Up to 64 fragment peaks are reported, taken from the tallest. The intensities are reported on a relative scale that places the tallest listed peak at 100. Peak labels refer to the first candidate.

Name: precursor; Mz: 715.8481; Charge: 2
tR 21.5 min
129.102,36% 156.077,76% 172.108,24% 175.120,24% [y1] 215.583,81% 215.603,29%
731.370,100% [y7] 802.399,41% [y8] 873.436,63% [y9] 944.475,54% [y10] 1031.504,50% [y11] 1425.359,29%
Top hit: SGPGTSAAAPSSSTPR 0.90
Calculated mass: 1429.6797 Da; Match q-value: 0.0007; Observed mass: 1429.682 Da; Order taken from the database: S1-T5, P10-P15

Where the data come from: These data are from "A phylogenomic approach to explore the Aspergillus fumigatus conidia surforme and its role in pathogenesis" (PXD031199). Experimental condition: material: conidial surface peptides (trypsin shaving); medium: potato dextrose agar. Digestion of the proteins employed trypsin. Spectra were acquired on Q Exactive HF.